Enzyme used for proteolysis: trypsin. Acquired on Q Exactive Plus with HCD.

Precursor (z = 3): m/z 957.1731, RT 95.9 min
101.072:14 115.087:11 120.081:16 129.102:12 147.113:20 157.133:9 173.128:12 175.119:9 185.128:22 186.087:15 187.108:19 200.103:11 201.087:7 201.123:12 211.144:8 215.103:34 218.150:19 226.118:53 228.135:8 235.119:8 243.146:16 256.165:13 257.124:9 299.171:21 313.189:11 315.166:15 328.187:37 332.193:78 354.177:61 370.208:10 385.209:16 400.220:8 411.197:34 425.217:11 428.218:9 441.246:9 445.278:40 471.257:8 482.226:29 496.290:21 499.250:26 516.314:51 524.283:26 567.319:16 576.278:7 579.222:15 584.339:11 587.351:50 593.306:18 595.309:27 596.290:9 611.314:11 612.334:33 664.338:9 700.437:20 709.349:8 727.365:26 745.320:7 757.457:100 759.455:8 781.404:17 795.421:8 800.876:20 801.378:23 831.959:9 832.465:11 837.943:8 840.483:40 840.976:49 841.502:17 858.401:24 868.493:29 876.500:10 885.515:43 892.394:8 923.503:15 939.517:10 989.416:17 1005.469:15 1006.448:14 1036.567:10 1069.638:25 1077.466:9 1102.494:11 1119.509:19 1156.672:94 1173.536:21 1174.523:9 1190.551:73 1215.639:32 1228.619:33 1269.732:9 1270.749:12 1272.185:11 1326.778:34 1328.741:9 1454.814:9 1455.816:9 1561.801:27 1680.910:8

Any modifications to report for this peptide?
No reportable modification.

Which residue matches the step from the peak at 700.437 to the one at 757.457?
Delta = 57.020; match: glycine (G) (residue mass 57.021).

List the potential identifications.
IAAENIDMFNAPQQGISIAQGLAAINAK, 90%

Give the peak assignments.
y1 (147.113) | y2 (218.150) | y3 (332.193) | y4 (445.278) | y5 (516.314) | y6 (587.351) | y7 (700.437) | y8 (757.457) | y9 (885.515) | y11 (1069.638) | y12 (1156.672) | y14 (1326.778) | y17²⁺ (840.483) | b2 (185.128) | b3 (256.165) | b4 (385.209) | b5 (499.250) | b6 (612.334) | b7 (727.365) | b8 (858.401) | b9 (1005.469) | b10 (1119.509) | b11 (1190.551) | y1-H2O (129.102) | y2-NH3 (201.123) | y3-NH3 (315.166) | y9-NH3 (868.493) | y10-NH3 (939.517) | y17-NH3²⁺ (831.959) | b5-NH3 (482.226) | b6-NH3 (595.309) | b7-H2O (709.349) | b10-NH3 (1102.494) | a2 (157.133) | a5 (471.257) | a6 (584.339) | int. NA (186.087) | int. AQ (200.103) | int. AE (201.087) | int. PQ (226.118) | int. NI (228.135) | int. QQ (257.124) | int. QGI (299.171) | int. IAQ (313.189) | int. PQQ (354.177) | int. IAQG (370.208) | int. SIAQ (400.220) | int. NAPQ (411.197) | int. APQQ (425.217) | int. PQQGI (524.283) | int. PQQGIS (611.314) | immonium Q (101.072) | immonium F (120.081) | y17-NH3²⁺ iso1 (832.465)

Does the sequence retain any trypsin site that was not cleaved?
None present.

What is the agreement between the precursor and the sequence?
theoretical_mz=957.1674; error=+6.0 ppm.

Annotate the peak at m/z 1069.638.
That peak, m/z 1069.638, is y11: the last 11 residues (IAQGLAAINAK), charge 1+.

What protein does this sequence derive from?
Uncharacterized protein (MARPO_0112s0050, A0A2R6WC40), residues 62 to 89.